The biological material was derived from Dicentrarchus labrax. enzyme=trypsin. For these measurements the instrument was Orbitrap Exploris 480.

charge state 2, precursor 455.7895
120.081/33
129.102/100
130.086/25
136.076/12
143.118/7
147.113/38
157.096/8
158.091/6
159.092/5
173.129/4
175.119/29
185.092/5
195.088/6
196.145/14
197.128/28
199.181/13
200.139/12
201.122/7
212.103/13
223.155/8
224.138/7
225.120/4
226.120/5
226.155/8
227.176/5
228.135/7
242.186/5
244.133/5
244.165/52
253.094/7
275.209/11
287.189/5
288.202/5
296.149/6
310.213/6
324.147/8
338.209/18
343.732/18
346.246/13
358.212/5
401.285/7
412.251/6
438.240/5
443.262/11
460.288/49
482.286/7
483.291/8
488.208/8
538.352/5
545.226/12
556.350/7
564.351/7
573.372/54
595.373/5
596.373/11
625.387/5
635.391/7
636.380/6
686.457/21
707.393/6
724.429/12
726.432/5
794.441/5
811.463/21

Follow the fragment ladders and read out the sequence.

The neutral mass of the precursor (m/z 455.7895, 2+) is 909.564 Da.

The y ladder begins at 19.018 (water plus a proton) and is read from the C-terminus:
y1 147.113: +128.095 = K
y2 275.209: +128.096 = K
y3 346.246: +71.037 = A
y4 460.288: +114.042 = N
y5 573.372: +113.084 = L/I
y6 686.457: +113.085 = L/I
MH+ - last y ion: 224.11 = a gap (residues unknown)

b ladder, starting at 1.007 for a proton, read from the N-terminus:
b(n) 225.120: +224.113 = a gap (residues unknown)
b(n) 338.209: +113.089 = L/I

Together the steps give [gap 224.113]LLNAKK, with each open stretch written as its mass. Leu and Ile weigh the same, so both are written L.

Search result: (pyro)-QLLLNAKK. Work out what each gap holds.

Gap 224.113 -> (pyro)-QL (224.116)
The peptide's calculated mass is 909.565 Da.

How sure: very strong, 99%
Annotation: 129.102: y1-H2O, 130.086: y1-NH3, 147.113: y1, 197.128: a2, 225.120: b2, 275.209: y2, 287.189: y5²⁺, 310.213: a3, 338.209: b3, 343.732: y6²⁺, 346.246: y3, 443.262: y4-NH3, 460.288: y4, 556.350: y5-NH3, 573.372: y5, 686.457: y6